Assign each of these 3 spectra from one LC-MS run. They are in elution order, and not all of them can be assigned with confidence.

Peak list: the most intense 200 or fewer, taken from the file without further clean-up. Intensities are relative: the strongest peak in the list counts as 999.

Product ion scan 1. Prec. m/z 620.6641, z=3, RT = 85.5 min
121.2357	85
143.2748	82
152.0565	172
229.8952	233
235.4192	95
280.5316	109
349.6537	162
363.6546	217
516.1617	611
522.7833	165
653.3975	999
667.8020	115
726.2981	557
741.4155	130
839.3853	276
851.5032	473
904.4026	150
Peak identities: {"653.3975": "y6", "851.5032": "y8", "516.1617": "b4", "726.2981": "b6", "363.6546": "b6++", "839.3853": "b7", "741.4155": "b7-H3PO4"}
Proposed sequence: HS(ph)PNPLLVAPTPPALQK [0.90]
Calculated mass: 1858.9706 Da | Error: -0.1 ppm | Taxon: Homo sapiens

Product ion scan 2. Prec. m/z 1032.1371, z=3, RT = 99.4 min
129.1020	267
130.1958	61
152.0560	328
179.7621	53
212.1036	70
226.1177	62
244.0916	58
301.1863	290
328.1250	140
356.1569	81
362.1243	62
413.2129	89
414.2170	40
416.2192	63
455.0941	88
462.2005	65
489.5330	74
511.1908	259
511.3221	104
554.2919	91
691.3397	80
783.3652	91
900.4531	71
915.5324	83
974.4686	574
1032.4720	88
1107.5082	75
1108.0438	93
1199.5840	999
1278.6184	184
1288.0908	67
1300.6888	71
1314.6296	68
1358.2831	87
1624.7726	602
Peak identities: {"301.1863": "y3", "416.2192": "y4", "691.3397": "y6", "974.4686": "y8", "1199.5840": "y10", "1314.6296": "y11", "1624.7726": "y14", "1278.6184": "y24++", "129.1020": "y1-H2O", "328.1250": "b4-H3PO4", "783.3652": "b9-H3PO4", "212.1036": "PN internal", "226.1177": "PQ internal", "244.0916": "QD internal"}
Proposed sequence: S(ph)NSGLGGEVSGVMSKPNVDPQPWFQDGPK [0.50]; alternatively SNS(ph)GLGGEVSGVMSKPNVDPQPWFQDGPK [0.35]
The doubt is over which residue is modified.
Taxon: Homo sapiens

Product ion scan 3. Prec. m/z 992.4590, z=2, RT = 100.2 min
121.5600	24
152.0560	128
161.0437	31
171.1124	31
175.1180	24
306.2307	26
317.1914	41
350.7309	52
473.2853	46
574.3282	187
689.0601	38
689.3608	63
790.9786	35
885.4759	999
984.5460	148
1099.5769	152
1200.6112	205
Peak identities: {"175.1180": "y1", "317.1914": "y3", "473.2853": "y5", "574.3282": "y6", "689.3608": "y7", "885.4759": "y9", "984.5460": "y10", "1099.5769": "y11", "1200.6112": "y12", "171.1124": "b2"}
Proposed sequence: GLLS(ph)DSMTDVPVDTGVAAR [0.65]; alternatively GLLSDS(ph)MTDVPVDTGVAAR [0.35]
The doubt is over which residue is modified.
Taxon: Homo sapiens

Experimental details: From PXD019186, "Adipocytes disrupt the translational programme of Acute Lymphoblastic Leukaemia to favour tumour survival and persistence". Taxon: Homo sapiens. Recorded for this sample: strain: Nalm-6; material: leukaemia cells isolated from co-culture; health: acute lymphoblastic leukaemia; medium: RPMI 1640 with 10% FBS; extract: phosphopeptides (TiO2 enrichment). Proteins were digested with trypsin. The measurements were made on Q Exactive.